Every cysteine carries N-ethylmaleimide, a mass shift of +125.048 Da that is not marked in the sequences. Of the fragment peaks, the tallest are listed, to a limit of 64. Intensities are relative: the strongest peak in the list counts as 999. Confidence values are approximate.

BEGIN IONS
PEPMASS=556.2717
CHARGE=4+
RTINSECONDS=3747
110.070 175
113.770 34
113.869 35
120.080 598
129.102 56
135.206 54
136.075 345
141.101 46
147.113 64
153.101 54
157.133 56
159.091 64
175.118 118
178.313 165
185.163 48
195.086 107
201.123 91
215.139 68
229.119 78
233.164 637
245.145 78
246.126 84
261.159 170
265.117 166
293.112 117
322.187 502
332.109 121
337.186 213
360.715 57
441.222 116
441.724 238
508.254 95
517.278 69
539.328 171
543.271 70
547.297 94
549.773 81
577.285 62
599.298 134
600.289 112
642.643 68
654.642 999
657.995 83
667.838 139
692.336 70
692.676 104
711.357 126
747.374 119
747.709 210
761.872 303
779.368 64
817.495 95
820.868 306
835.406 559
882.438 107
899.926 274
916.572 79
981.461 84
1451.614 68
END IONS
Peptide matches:
1. FIYEFTSHVYRPGTSDFR (99%)
Mods: none | Calculated monoisotopic mass: 2221.0593 Da | Explained intensity: 63% | Backbone bonds with an ion: 12 of 17 | Measured neutral mass: 2221.058 Da | Stretches of unproven order: Y10-R11, P12-D16
What each peak is: [(110.070, "immonium H"), (120.080, "immonium F"), (136.075, "immonium Y"), (175.118, "y1"), (233.164, "a2"), (261.159, "b2"), (265.117, "internal YE-CO"), (293.112, "internal YE"), (322.187, "y2"), (508.254, "y13+++"), (549.773, "y9++"), (599.298, "y10++"), (600.289, "y15+++"), (654.642, "y16+++"), (667.838, "y11++"), (692.336, "y17+++"), (692.676, "y17+++ M+1"), (711.357, "y12++"), (761.872, "y13++"), (779.368, "y7"), (835.406, "y14++"), (899.926, "y15++"), (981.461, "y16++")]

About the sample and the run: The study covers Yarrowia lipolytica and Rhodotorula toruloides. Experimental condition: strain: IFO0880; material: cells; method: label-free data-dependent acquisition, Orbitrap Fusion Lumos. The digesting enzyme was trypsin. Acquired with HCD fragmentation.